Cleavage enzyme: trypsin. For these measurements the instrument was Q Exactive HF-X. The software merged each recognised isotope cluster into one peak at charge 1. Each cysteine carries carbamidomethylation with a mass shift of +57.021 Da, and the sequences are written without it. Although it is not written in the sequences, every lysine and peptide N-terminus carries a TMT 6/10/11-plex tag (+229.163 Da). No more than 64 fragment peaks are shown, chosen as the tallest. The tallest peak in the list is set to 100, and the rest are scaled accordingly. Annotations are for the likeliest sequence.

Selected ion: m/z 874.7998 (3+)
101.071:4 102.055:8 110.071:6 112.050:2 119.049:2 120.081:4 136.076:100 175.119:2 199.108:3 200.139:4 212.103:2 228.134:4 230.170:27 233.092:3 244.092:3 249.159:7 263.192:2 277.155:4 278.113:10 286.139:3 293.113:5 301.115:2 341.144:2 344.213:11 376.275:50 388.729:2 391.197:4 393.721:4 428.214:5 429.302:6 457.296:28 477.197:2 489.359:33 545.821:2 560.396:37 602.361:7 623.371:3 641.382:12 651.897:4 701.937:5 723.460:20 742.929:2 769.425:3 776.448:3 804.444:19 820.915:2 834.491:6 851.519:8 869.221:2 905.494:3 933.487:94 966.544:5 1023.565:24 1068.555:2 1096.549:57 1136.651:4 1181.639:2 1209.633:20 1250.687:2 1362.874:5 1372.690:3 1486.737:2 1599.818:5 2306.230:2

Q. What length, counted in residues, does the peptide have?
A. Its length is 18 residues.

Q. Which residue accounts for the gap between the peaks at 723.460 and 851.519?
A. For a gap of 128.059, the match is glutamine (Q), with residue mass 128.059.

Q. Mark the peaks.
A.
ion	m/z
imm Q	101.071
imm E	102.055
imm Y	136.076
int NL-CO	200.139
int NL	228.134
intact tag	230.170
int DQ	244.092
int YL-CO	249.159
int YL	277.155
int YN	278.113
int LGD	286.139
int YE	293.113
int GDQ	301.115
b1	344.213
y1	376.275
int LYN	391.197
a2	429.302
b2	457.296
int PSYE	477.197
y2	489.359
y3	560.396
b4-H2O	623.371
b4	641.382
y4	723.460
a5	776.448
b5	804.444
y5-NH3	834.491
y5	851.519
a6	905.494
b6	933.487
y6	966.544
y7	1023.565
a7	1068.555
b7	1096.549
y8	1136.651
a8	1181.639
b8	1209.633
y9	1250.687
b9	1372.690
b10	1486.737
b11	1599.818

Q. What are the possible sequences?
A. {"NLPSYEYLYNLGDQYALK": 0.99}

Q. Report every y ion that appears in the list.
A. y1, y2, y3, y4, y5, y6, y7, y8 and y9.

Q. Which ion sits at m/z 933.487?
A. The ion at m/z 933.487 is b6, corresponding to the first 6 residues (NLPSYE), charge 1+.

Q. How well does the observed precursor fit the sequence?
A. Calculated m/z 874.8000 implies an error of -0.3 ppm.